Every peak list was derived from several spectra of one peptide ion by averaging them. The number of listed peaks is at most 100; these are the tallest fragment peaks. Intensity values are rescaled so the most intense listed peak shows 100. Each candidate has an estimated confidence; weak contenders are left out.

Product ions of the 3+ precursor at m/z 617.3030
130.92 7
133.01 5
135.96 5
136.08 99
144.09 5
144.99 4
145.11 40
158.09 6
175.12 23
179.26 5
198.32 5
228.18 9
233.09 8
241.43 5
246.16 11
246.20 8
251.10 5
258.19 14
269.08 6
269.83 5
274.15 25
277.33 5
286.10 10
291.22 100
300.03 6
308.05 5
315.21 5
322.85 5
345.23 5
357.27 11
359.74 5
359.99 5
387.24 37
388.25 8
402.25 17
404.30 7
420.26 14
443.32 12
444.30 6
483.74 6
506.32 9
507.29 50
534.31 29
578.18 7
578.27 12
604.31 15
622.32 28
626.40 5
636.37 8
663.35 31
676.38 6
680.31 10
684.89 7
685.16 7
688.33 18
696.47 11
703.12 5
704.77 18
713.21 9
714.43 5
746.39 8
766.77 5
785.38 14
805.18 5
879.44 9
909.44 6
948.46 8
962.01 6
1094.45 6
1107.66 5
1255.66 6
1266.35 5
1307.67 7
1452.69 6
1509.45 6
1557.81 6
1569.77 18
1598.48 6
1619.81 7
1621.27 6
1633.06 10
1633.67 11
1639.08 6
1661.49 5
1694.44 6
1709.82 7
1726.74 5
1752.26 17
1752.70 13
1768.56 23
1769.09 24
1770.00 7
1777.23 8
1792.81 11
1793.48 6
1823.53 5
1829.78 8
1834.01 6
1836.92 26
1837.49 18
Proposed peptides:
  (itraq4)-ELFETDSVYDSEK(itraq4)	0.99
Monoisotopic mass: 1848.8873 Da; Share of listed intensity explained: 42%; Protein match: Chaperonin 60 subunit alpha 1, chloroplastic (CPN60A1, P21238); Protein's organism: Arabidopsis thaliana
Peak annotations: Y immonium (136.08) | cleaved tag (145.11) | a1+ (246.16) | b1+ (274.15) | y1+ (291.22) | b2+ (387.24) | y2-H2O+ (402.25) | y2+ (420.26) | y3+ (507.29) | b3+ (534.31) | y4-H2O+ (604.31) | y4+ (622.32) | b4+ (663.35) | b5-H2O+ (746.39) | y5+ (785.38)

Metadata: The sample material stems from Arabidopsis thaliana. The technique used to fragment the peptides was HCD.